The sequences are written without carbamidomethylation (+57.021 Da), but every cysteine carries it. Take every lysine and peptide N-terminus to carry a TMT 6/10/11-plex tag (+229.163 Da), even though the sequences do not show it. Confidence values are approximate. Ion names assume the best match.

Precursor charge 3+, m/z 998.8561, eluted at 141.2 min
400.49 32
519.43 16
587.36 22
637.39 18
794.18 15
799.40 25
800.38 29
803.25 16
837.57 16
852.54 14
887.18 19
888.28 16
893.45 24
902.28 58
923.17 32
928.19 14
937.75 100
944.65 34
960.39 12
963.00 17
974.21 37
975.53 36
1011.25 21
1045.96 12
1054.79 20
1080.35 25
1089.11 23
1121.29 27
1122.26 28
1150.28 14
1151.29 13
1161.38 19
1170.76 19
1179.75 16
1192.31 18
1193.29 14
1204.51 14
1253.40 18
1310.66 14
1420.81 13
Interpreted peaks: 637.39: y(3) +FNK, 800.38: y(4) +Y, 887.18: y(5) +S, 974.21: y(6) +S, 1121.29: y(7) +F, 1192.31: y(8) +A, 1204.51: y(19) 2+, 587.36: b(1) +K, 799.40: b(3) +PD, 794.18: b(10) 2+, 837.57: b(11) 2+ +S, 902.28: b(12) 2+ +E, 937.75: b(13) 2+ +A, 1011.25: b(14) 2+ +F, 1054.79: b(15) 2+ +S, 1179.75: b(17) 2+ +SY, 1253.40: b(18) 2+ +F, 400.49: b(3) 2+ or y(4) 2+, 1193.29: y(8) M+1
Possible identities:
1. KPDQPSLTCTSEAFSSYFNK | 99%
Mods: only the fixed ones
Monoisotopic mass: 2993.5413 Da
Mass error: +1.7 ppm
Share of listed intensity explained: 56%
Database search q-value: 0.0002
Source protein: Disabled homolog 1 (DAB1, O75553)
Position in protein: 463-482
Organism: Homo sapiens
Order not shown by the fragments: P2-D3, Q4-T10, N19-K20

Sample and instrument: Material from Homo sapiens was analysed. Sample details: run type: fraction series; material: hiPSC-derived pancreatic endocrine cells and adult pancreatic islets (mixed in TMT pool); extract: basic pH reversed-phase peptide fraction. The protease used was trypsin. Measured on Orbitrap Fusion (CID). Fragment tolerance: 0.5 m/z.